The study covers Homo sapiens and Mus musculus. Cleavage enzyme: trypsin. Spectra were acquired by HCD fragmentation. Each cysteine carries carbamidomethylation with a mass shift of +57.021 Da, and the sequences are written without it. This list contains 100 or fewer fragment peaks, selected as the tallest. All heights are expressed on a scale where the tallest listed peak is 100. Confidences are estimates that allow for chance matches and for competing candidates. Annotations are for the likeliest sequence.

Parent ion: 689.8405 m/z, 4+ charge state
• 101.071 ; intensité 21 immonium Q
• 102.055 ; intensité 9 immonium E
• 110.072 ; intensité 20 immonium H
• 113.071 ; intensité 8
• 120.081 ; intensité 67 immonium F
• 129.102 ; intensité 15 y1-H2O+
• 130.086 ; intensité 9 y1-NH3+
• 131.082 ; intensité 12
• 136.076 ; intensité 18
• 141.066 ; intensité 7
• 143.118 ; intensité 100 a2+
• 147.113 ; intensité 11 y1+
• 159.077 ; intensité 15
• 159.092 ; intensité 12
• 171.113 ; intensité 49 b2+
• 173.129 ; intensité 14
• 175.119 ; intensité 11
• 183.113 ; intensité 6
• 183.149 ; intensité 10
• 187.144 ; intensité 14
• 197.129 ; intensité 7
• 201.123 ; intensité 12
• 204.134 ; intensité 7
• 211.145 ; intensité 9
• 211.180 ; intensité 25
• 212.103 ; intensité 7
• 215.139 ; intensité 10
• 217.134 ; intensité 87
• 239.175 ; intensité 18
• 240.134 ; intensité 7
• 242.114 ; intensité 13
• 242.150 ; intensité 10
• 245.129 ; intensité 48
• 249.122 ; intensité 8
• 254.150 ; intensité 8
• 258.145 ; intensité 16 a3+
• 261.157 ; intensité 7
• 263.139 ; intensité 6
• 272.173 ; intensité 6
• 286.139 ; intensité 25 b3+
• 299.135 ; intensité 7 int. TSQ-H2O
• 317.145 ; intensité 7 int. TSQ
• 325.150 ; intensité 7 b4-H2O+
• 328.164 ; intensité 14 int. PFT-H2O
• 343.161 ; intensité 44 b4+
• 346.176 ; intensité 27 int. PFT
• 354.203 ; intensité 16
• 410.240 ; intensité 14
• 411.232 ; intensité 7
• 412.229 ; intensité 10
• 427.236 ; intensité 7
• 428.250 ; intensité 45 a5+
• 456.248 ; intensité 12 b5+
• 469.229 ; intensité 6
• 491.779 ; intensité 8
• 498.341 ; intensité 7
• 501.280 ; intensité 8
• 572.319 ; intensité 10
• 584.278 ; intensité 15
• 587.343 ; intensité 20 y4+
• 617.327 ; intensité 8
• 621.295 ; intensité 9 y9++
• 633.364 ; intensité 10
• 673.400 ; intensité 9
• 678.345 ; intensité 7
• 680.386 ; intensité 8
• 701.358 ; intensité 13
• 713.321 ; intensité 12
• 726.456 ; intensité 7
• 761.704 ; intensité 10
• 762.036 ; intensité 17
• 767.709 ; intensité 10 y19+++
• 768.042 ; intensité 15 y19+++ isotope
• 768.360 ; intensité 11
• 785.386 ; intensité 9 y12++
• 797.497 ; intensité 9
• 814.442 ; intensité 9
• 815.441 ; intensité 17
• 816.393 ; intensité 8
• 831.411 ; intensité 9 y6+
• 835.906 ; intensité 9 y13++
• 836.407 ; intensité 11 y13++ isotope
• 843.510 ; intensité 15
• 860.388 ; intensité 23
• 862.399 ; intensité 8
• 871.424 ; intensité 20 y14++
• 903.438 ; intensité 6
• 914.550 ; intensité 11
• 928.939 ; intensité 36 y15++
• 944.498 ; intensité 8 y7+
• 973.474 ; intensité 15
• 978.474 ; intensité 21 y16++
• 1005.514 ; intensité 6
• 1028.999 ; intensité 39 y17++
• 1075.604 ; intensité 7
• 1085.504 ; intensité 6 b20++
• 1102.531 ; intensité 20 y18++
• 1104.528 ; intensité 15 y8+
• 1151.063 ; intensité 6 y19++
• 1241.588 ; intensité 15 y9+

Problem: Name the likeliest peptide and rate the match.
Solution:
1. GLDGIPFTVDATSQIHCIEDFHRK, 99%

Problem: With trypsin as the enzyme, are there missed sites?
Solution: 1 left uncut: after R23.

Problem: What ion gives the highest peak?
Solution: What appears at m/z 143.118 is a2+, namely the first 2 residues (GL), charge 1+, minus CO.